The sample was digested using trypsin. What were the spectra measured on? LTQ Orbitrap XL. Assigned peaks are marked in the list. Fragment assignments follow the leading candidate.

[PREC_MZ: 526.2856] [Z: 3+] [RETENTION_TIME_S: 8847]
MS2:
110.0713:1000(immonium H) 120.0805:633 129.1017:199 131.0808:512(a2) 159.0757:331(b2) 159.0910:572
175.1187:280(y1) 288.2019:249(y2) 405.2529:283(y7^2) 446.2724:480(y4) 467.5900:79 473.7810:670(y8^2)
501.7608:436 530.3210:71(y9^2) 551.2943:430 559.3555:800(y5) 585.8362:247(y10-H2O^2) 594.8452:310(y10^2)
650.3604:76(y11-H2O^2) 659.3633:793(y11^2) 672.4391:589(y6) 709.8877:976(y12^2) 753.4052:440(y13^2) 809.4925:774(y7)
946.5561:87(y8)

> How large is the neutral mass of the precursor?
1575.835 Da. Working: subtract the proton mass 1.00728 from the m/z, then multiply by 3.

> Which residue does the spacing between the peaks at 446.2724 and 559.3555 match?
Gap 113.0831: leucine or isoleucine (L/I), residue mass 113.0841.

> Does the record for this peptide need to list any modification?
No, nothing to report.

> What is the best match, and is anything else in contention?
ASTEEIHHIIASLR
P(correct): 0.99

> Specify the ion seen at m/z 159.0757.
The ion at m/z 159.0757 is b2, corresponding to the first 2 residues (AS), charge 1+.